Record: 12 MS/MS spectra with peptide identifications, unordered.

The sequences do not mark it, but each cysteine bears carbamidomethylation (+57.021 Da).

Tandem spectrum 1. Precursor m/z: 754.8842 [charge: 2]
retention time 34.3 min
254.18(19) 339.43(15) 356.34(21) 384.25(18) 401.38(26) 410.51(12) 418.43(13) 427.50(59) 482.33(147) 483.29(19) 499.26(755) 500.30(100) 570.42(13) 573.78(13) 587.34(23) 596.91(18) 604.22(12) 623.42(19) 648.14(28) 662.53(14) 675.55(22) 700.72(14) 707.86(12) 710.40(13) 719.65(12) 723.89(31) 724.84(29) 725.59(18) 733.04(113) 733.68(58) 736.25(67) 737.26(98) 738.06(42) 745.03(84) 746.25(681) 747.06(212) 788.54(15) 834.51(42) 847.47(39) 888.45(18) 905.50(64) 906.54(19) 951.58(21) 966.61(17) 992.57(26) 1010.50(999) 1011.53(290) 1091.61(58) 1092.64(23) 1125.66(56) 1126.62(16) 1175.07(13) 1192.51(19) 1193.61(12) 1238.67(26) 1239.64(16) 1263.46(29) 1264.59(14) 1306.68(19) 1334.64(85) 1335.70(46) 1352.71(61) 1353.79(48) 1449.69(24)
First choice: RNIDYTAAWTAAR
Certainty: almost certain, 99%
Modifications: none
Residues whose order the peaks leave open: T6-A7, T10-A12
Ion assignments: 847.47 (y8), 1010.50 (y9), 1125.66 (y10), 1238.67 (y11), 1352.71 (y12), 499.26 (b4), 834.51 (b7), 905.50 (b8), 1091.61 (b9), 1334.64 (b12), 401.38 (y4-NH3), 587.34 (y5-NH3), 992.57 (y9-H2O), 254.18 (b2-NH3), 482.33 (b4-NH3), 356.34 (a3), 746.25 (p-H2O 2+), 483.29 (b4-NH3 isotope), 500.30 (b4 isotope), 906.54 (b8 isotope), 1011.53 (y9 isotope), 1092.64 (b9 isotope), 1126.62 (y10 isotope), 1239.64 (y11 isotope), 1353.79 (y12 isotope)

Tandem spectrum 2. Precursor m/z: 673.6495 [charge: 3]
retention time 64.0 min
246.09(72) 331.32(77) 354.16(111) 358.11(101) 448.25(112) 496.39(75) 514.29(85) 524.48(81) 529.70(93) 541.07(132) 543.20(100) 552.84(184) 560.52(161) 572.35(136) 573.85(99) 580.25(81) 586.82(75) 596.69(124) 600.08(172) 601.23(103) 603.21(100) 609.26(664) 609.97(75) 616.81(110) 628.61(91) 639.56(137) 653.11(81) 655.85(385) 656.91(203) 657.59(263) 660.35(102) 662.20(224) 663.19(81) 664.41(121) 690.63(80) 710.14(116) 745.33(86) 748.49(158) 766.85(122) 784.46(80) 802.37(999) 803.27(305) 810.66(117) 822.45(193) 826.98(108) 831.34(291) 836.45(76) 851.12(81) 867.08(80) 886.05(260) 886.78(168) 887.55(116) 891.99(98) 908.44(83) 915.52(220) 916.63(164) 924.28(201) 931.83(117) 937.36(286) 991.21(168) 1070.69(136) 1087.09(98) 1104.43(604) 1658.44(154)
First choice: GDNAGDAFGADLLYDYLTK
Certainty: almost certain, 99%
Modifications: none
Residues whose order the peaks leave open: G1-D2, G5-D6, F8-A10, Y16-L17
Ion assignments: 524.48 (y4), 639.56 (y5), 802.37 (y6), 915.52 (y7), 572.35 (y9 2+), 710.14 (y12 2+), 745.33 (y13 2+), 831.34 (y15 2+), 867.08 (y16 2+), 924.28 (y17 2+), 358.11 (b4), 991.21 (b11), 496.39 (b11 2+), 1104.43 (b12), 552.84 (b12 2+), 609.26 (b13 2+), 748.49 (b15 2+), 886.78 (b17 2+), 937.36 (b18 2+), 784.46 (y6-H2O), 822.45 (y15-H2O 2+), 803.27 (y6 isotope), 916.63 (y7 isotope)

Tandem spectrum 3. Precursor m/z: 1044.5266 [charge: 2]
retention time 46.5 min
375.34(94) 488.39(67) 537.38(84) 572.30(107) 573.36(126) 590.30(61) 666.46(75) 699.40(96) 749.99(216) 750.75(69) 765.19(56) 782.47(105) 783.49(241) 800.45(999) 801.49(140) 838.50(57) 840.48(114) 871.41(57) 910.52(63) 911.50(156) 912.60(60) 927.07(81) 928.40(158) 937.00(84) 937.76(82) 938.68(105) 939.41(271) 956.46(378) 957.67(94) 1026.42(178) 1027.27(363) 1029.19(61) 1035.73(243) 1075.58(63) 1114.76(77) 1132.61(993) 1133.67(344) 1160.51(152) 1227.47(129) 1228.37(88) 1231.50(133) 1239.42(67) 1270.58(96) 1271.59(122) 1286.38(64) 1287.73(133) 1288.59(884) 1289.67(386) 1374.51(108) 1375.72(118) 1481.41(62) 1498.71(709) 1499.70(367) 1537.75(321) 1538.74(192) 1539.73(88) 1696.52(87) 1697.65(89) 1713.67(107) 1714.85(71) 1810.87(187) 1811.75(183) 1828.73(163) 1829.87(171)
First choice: QSMGGEPIGVGFQPTNIDIK
Certainty: almost certain, 99%
Modifications: none
Residues whose order the peaks leave open: Q1-S2, G4-E6, P7-G9, P14-N16, I19-K20
Ion assignments: 375.34 (y3), 488.39 (y4), 800.45 (y7), 928.40 (y8), 1075.58 (y9), 1132.61 (y10), 1231.50 (y11), 1498.71 (y14), 749.99 (y14 2+), 871.41 (y17 2+), 937.00 (y18 2+), 590.30 (b6), 956.46 (b10), 1160.51 (b12), 1713.67 (b17), 1828.73 (b18), 910.52 (y8-H2O), 911.50 (y8-NH3), 1114.76 (y10-H2O), 572.30 (b6-H2O), 573.36 (b6-NH3), 840.48 (b9-NH3), 939.41 (b10-NH3), 1810.87 (b18-H2O), 782.47 (b8-H2O or y7-H2O), 783.49 (y7-NH3 or b8-NH3), 1270.58 (b13-H2O or y12-H2O), 1271.59 (b13-NH3 or y12-NH3), 1288.59 (y12 or b13), 1035.73 (p-H2O 2+), 801.49 (y7 isotope), 912.60 (y8-NH3 isotope), 1133.67 (y10 isotope), 1499.70 (y14 isotope), 1714.85 (b17 isotope), 1811.75 (b18-H2O isotope), 1829.87 (b18 isotope)

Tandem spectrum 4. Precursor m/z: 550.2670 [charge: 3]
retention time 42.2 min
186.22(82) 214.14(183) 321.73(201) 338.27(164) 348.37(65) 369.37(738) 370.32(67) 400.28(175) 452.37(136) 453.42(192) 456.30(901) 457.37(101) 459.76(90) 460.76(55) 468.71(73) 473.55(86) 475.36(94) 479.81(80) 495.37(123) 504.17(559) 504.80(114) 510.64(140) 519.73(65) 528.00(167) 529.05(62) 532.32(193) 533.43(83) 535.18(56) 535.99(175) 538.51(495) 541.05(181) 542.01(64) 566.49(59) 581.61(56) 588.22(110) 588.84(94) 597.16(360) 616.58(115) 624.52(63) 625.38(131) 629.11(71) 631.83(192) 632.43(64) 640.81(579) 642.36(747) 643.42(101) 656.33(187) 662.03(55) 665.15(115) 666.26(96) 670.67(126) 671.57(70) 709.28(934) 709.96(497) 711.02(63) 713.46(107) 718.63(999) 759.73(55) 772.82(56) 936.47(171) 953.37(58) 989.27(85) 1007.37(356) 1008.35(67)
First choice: NVWQTGSYAWSPPR
Certainty: almost certain, 99%
Modifications: none
Residues whose order the peaks leave open: N1-V2, Q4-T5, G6-Y8, P12-R14
Ion assignments: 369.37 (y3), 456.30 (y4), 642.36 (y5), 321.73 (y5 2+), 713.46 (y6), 510.64 (y9 2+), 718.63 (y12 2+), 214.14 (b2), 400.28 (b3), 936.47 (b8), 468.71 (b8 2+), 1007.37 (b9), 504.17 (b9 2+), 597.16 (b10 2+), 640.81 (b11 2+), 459.76 (b8-H2O 2+), 495.37 (b9-H2O 2+), 631.83 (b11-H2O 2+), 186.22 (a2), 625.38 (y11 2+ or y5-NH3), 370.32 (y3 isotope), 457.37 (y4 isotope), 643.42 (y5 isotope), 1008.35 (b9 isotope)

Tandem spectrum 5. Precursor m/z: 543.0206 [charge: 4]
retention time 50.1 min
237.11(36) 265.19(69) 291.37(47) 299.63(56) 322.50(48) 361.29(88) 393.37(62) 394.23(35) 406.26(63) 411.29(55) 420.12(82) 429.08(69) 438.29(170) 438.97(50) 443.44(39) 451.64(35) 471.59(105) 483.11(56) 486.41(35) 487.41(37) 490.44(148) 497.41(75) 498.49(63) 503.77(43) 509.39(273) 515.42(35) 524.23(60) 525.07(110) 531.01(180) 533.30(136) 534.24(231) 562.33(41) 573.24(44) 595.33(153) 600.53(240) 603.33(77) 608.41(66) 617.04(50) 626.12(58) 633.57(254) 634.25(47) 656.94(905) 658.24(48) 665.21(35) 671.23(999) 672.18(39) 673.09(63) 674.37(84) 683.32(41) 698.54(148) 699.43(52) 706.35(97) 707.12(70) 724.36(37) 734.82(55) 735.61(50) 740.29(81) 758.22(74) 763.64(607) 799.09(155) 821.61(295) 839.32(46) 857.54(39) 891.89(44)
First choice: GTIDWAGGVIDWEHEDIKK
Certainty: almost certain, 99%
Modifications: none
Residues whose order the peaks leave open: G1-T2, D11-K19
Ion assignments: 600.53 (y9 2+), 656.94 (y10 2+), 438.29 (y10 3+), 706.35 (y11 2+), 471.59 (y11 3+), 490.44 (y12 3+), 763.64 (y13 2+), 509.39 (y13 3+), 799.09 (y14 2+), 533.30 (y14 3+), 595.33 (y15 3+), 633.57 (y16 3+), 671.23 (y17 3+), 573.24 (b5), 758.22 (b8), 857.54 (b9), 683.32 (b7-H2O), 740.29 (b8-H2O), 420.12 (b9-H2O 2+), 534.24 (b11-H2O 2+)

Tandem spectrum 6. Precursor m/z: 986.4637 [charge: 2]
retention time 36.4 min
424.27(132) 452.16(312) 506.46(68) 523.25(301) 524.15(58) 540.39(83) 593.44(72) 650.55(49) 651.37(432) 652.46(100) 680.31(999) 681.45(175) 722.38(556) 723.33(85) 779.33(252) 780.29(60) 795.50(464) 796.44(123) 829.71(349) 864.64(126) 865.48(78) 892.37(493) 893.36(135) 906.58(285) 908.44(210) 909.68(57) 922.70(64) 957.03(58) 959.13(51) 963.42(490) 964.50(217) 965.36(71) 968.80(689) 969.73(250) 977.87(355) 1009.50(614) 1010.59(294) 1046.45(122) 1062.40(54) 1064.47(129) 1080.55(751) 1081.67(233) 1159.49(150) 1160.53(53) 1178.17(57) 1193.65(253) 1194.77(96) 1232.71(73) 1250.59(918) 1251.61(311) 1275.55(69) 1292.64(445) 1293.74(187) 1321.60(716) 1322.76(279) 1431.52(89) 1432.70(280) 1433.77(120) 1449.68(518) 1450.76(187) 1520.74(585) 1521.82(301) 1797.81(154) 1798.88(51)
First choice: (+42.01)-SNAHAQAGLATLDSSMAER
Certainty: almost certain, 99%
Modifications: acetylation on the N-terminus
Protein match: Cyanate hydratase (cyn1, A0A8I2ZBN7)
Residues whose order the peaks leave open: S1-A3, S15-E18
Ion assignments: 593.44 (y5), 680.31 (y6), 795.50 (y7), 908.44 (y8), 1009.50 (y9), 1080.55 (y10), 1193.65 (y11), 1250.59 (y12), 1321.60 (y13), 1449.68 (y14), 1520.74 (y15), 829.71 (y16 2+), 452.16 (b4), 523.25 (b5), 651.37 (b6), 722.38 (b7), 779.33 (b8), 892.37 (b9), 963.42 (b10), 1064.47 (b11), 1292.64 (b13), 1797.81 (b18), 1062.40 (y10-H2O), 1232.71 (y12-H2O), 1432.70 (y14-NH3), 1046.45 (b11-H2O), 1275.55 (b13-NH3), 424.27 (a4), 977.87 (p-H2O 2+), 524.15 (b5 isotope), 652.46 (b6 isotope), 681.45 (y6 isotope), 723.33 (b7 isotope), 780.29 (b8 isotope), 796.44 (y7 isotope), 893.36 (b9 isotope), 964.50 (b10 isotope), 1010.59 (y9 isotope), 1081.67 (y10 isotope), 1194.77 (y11 isotope), 1251.61 (y12 isotope), 1293.74 (b13 isotope), 1322.76 (y13 isotope), 1433.77 (y14-NH3 isotope), 1450.76 (y14 isotope), 1521.82 (y15 isotope), 1798.88 (b18 isotope)

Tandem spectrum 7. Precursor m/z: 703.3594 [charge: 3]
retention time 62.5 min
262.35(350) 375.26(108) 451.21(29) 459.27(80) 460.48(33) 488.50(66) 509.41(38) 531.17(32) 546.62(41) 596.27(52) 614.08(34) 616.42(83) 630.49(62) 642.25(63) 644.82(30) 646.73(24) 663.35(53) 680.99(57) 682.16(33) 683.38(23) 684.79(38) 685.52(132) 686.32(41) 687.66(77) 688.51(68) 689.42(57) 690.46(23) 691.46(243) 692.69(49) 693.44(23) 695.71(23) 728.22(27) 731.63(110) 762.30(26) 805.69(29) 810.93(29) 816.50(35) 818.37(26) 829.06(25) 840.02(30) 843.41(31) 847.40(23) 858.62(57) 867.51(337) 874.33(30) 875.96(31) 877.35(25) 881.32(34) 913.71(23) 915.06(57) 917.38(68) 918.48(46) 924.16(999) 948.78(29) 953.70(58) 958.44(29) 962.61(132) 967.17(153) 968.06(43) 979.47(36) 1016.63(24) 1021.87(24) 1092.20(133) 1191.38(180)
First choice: ALSSAGESEFLVWDQILSR
Certainty: almost certain, 99%
Modifications: none
Residues whose order the peaks leave open: A1-L2, S3-A5, G6-F10, D14-Q15, S18-R19
Ion assignments: 262.35 (y2), 375.26 (y3), 488.50 (y4), 731.63 (y6), 917.38 (y7), 1016.63 (y8), 840.02 (y14 2+), 962.61 (y17 2+), 979.47 (b10), 1191.38 (b12), 867.51 (b16 2+), 924.16 (b17 2+), 685.52 (b8-H2O), 616.42 (y5 or b7), 918.48 (y7 isotope)

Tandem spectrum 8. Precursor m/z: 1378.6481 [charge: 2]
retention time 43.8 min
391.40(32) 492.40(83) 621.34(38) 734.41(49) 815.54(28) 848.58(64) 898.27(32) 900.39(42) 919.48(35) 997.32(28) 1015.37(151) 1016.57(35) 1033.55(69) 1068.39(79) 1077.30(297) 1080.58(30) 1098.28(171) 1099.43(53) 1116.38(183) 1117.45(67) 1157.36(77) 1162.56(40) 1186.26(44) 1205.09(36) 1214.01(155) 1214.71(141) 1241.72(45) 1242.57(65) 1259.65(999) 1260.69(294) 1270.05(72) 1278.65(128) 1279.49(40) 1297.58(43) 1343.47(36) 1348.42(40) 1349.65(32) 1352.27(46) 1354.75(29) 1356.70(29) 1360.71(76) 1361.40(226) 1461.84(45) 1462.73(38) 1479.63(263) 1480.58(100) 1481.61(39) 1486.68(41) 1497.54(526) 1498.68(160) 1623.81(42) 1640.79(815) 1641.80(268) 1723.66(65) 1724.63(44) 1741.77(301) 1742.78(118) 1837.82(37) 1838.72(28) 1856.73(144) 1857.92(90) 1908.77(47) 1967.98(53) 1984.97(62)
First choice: SIEGGCPAQDTPGNLPENANLETPFK
Certainty: almost certain, 99%
Modifications: only the fixed ones
Protein match: Chitin-binding type-4 domain-containing protein (BN1708_006560, A0A0G4ML76)
Residues whose order the peaks leave open: S1-I2, G4-C6, P7-A8, P12-G13, N14-L15, P24-K26
Ion assignments: 391.40 (y3), 492.40 (y4), 621.34 (y5), 734.41 (y6), 848.58 (y7), 919.48 (y8), 1033.55 (y9), 1162.56 (y10), 1259.65 (y11), 1486.68 (y13), 1640.79 (y15), 1741.77 (y16), 1856.73 (y17), 1984.97 (y18), 1077.30 (y20 2+), 1214.01 (y23 2+), 1278.65 (y24 2+), 900.39 (b9), 1015.37 (b10), 1116.38 (b11), 1497.54 (b15), 1723.66 (b17), 1837.82 (b18), 1908.77 (b19), 1354.75 (y12-H2O), 1623.81 (y15-NH3), 1967.98 (y18-NH3), 997.32 (b10-H2O), 1098.28 (b11-H2O), 1479.63 (b15-H2O), 1117.45 (b11 isotope), 1260.69 (y11 isotope), 1498.68 (b15 isotope), 1641.80 (y15 isotope), 1724.63 (b17 isotope), 1742.78 (y16 isotope), 1857.92 (y17 isotope)

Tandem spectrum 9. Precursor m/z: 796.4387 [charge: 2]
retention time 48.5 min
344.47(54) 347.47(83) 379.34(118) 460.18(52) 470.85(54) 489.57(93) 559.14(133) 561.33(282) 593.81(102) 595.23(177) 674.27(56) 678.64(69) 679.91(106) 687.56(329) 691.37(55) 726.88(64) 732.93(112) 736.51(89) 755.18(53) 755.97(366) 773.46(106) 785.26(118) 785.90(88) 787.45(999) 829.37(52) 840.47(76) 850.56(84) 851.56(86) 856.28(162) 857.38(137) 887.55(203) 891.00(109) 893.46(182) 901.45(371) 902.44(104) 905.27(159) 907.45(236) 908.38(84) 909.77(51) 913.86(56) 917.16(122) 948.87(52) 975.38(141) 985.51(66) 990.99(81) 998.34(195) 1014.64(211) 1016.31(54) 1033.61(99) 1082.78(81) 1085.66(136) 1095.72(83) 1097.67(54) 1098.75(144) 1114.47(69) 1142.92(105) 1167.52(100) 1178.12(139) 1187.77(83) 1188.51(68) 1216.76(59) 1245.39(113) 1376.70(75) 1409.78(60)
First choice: QSYQAIVDGAVLSIK
Certainty: almost certain, 99%
Modifications: none
Residues whose order the peaks leave open: Q1-S2, V7-D8, G9-A10, L12-K15
Ion assignments: 460.18 (y4), 559.14 (y5), 687.56 (y7), 344.47 (y7 2+), 901.45 (y9), 1014.64 (y10), 1085.66 (y11), 1376.70 (y13), 379.34 (b3), 691.37 (b6), 905.27 (b8), 1033.61 (b10), 561.33 (b5-NH3), 674.27 (b6-NH3), 773.46 (b7-NH3), 1016.31 (b10-NH3), 1114.47 (b11-H2O), 787.45 (p-H2O 2+), 902.44 (y9 isotope)

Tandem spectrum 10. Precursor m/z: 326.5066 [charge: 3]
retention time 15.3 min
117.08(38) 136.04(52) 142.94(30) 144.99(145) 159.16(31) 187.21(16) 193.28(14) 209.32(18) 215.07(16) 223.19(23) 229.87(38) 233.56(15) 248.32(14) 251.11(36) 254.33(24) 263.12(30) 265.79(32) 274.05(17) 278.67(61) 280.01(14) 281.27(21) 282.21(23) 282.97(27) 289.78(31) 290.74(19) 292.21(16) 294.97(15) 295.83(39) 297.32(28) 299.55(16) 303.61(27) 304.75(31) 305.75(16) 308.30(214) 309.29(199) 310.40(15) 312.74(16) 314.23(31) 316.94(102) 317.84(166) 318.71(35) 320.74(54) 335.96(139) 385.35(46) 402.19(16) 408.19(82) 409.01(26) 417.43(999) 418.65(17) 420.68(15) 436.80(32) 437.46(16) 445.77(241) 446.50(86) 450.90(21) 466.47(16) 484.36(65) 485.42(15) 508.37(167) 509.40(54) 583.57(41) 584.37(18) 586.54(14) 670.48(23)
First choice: SGYSVVHTK
Certainty: almost certain, 99%
Modifications: none
Residues whose order the peaks leave open: H7-K9
Ion assignments: 385.35 (y3), 484.36 (y4), 583.57 (y5), 670.48 (y6), 335.96 (y6 2+), 417.43 (y7 2+), 445.77 (y8 2+), 144.99 (b2), 308.30 (b3), 117.08 (a2), 136.04 (Imm-Y), 485.42 (y4 isotope), 584.37 (y5 isotope)

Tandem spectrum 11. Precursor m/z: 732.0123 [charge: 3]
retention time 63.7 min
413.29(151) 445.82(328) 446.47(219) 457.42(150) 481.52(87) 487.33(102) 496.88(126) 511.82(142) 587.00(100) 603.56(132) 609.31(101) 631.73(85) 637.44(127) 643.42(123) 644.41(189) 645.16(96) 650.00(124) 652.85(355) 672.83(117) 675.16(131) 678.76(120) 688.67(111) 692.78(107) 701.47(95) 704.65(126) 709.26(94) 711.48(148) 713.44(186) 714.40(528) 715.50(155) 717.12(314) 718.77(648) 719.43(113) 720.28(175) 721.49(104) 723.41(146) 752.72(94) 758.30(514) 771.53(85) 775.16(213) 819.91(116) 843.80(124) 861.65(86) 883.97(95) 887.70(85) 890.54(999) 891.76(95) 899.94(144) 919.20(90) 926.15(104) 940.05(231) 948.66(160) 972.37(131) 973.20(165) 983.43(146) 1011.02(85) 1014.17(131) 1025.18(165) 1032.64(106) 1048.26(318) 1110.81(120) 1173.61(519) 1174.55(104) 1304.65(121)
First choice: SDLPTMLSQEAMPWTDIMK
Certainty: highly likely, 90%
Modifications: none
Residues whose order the peaks leave open: S1-L3, T5-L7, S8-Q9, E10-A11, W14-K19
Ion assignments: 890.54 (y7), 445.82 (y7 2+), 718.77 (y12 2+), 940.05 (y16 2+), 413.29 (b4), 758.30 (b7), 487.33 (b9 2+), 1173.61 (b11), 1304.65 (b12), 652.85 (b12 2+), 701.47 (b13 2+), 1174.55 (b11 isotope)

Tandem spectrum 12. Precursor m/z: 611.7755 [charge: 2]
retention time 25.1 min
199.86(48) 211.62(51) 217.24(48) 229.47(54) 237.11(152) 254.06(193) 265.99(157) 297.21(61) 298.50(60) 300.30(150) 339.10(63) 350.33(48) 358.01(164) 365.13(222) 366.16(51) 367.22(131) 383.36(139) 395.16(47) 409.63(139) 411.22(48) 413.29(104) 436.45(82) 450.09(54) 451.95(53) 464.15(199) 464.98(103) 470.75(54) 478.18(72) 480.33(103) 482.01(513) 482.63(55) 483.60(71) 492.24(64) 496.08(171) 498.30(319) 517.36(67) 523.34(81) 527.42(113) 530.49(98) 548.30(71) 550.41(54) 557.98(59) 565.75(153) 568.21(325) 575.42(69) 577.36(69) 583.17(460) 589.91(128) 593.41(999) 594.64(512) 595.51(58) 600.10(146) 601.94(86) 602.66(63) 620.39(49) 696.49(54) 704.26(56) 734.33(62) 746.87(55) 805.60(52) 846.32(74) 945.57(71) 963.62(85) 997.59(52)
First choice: SECDGM(+15.99)PGLLK
Certainty: highly likely, 90%
Modifications: oxidation on M6
Residues whose order the peaks leave open: G5-M6, P7-K11
Ion assignments: 527.42 (y5), 846.32 (y8), 568.21 (y10 2+), 217.24 (b2), 492.24 (b4), 413.29 (y4-NH3), 464.15 (a4)

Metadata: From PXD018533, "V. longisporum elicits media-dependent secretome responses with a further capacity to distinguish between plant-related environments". organism=Verticillium longisporum. Conditions of this sample: strain: Vl43; material: culture supernatant (exoproteome); medium: simulated xylem medium; time: 4 days in test medium after 4 days pre-culture. Proteins were digested with trypsin. The instrument was LTQ Orbitrap Velos, and the fragmentation method was CID. MS2 resolution: low (0.5 m/z tolerance).